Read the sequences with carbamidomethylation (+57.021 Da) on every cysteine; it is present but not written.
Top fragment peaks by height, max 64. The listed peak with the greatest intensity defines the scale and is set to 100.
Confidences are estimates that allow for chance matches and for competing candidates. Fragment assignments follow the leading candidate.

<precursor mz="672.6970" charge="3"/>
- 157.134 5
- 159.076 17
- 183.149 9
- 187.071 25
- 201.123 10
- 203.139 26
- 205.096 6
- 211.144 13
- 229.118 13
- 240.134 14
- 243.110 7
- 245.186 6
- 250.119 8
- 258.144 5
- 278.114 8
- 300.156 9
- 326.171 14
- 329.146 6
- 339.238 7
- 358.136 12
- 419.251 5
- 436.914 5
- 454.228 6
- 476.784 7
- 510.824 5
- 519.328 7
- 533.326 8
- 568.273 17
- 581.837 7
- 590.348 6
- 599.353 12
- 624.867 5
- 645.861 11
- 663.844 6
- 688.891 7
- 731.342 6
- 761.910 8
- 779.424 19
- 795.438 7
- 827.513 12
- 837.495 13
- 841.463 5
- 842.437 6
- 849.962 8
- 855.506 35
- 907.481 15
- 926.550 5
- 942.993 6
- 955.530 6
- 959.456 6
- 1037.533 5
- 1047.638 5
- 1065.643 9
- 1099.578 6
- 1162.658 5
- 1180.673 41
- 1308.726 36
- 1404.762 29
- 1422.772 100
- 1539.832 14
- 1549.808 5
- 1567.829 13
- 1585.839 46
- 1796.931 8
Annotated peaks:
159.076,int DA-CO
183.149,int LP-CO
187.071,int DA
201.123,int LD-CO
203.139,y2+
211.144,int LP
229.118,int LD
240.134,b2-H2O+
243.110,int QN
250.119,int NY-CO
258.144,b2+
278.114,int NY
300.156,y3-H2O+
326.171,int PLD
358.136,int DQN
419.251,b7-H2O++
454.228,int PLDQ
476.784,b8++
533.326,b9++
568.273,int PLDQN
581.837,b10-H2O++
645.861,b11-H2O++
827.513,a7+
837.495,b7-H2O+
849.962,b14++
855.506,b7+
907.481,b15++
942.993,b16++
1047.638,b9-H2O+
1065.643,b9+
1162.658,b10-H2O+
1180.673,b10+
1308.726,b11+
1404.762,b12-H2O+
1422.772,b12+
1567.829,b13-H2O+
1585.839,b13+
1796.931,b15-NH3+
Proposed sequence: EKKARELPLDQNYIDAL, probability 0.99
Modified residues: none | Chemical formula: C89H146N24O29 | Monoisotopic mass: 2015.0688 Da | Error: +0.2 ppm | Share of listed intensity explained: 77% | Protein's organism: Caenorhabditis elegans

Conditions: Organism: Caenorhabditis elegans. Conditions of this sample: strain: syp-4::ha(ie29); gfp::cosa-1(meIs8); genotype: HA-tagged SYP-4, GFP-tagged COSA-1; material: meiotic nuclei from germline; time: young adult (48 hours after L1); medium: peptone-enriched nematode growth medium with E. coli OP50; treatment: bait: anti-HA antibody (SYP-4::HA); extract: anti-HA immunoprecipitation, in-gel digestion. The peptides result from digestion with chymotrypsin.